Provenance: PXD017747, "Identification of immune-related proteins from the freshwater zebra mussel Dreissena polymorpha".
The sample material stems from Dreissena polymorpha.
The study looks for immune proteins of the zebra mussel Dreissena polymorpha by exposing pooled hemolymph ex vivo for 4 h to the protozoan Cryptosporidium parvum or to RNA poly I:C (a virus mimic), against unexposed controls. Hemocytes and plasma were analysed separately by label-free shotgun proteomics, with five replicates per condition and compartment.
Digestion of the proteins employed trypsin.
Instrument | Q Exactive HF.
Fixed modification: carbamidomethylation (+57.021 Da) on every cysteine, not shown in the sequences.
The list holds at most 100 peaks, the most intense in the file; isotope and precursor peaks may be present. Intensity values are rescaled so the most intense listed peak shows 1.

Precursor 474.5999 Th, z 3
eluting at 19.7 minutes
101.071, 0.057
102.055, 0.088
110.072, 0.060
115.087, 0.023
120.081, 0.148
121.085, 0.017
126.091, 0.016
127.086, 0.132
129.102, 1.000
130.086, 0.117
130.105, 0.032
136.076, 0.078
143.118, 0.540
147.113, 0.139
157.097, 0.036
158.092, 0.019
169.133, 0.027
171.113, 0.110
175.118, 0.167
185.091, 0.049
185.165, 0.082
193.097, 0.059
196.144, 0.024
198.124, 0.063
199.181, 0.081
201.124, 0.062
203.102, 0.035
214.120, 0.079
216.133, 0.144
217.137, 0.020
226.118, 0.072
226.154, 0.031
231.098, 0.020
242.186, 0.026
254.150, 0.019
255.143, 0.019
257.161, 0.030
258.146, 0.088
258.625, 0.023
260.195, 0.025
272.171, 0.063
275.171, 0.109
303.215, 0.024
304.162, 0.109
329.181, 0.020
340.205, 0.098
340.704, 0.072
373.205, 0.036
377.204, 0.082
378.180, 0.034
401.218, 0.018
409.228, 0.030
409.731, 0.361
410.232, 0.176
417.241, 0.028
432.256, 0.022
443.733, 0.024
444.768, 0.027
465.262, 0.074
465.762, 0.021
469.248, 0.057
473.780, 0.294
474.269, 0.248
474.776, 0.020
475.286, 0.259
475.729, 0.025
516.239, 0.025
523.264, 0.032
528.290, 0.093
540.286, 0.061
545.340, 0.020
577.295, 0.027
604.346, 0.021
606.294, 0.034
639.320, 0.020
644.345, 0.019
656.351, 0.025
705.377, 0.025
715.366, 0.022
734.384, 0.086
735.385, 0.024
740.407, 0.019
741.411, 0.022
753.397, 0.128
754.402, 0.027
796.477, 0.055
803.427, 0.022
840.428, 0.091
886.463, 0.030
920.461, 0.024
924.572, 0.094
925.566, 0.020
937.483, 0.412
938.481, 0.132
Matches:
#1 GIVSKPSPQQQPR (prob. 0.99)
Error: -0.6 ppm
Explained intensity: 27%
Backbone bonds with an ion: 8 of 12
Protein's organism: Dreissena polymorpha
Measured neutral mass: 1420.778 Da
Stretches of unproven order: G1-I2, V3-K5
Explained peaks: 101.07 immonium Q, 143.12 a2, 158.09 y1-NH3, 171.11 b2, 175.12 y1, 242.19 a3, 255.14 y2-NH3, 272.17 y2, 377.20 y6^2+, 469.25 y8^2+, 528.29 y4, 639.32 y5-NH3, 656.35 y5, 753.40 y6, 754.40 y6 13C, 840.43 y7, 920.46 y8-NH3, 937.48 y8, 938.48 y8 13C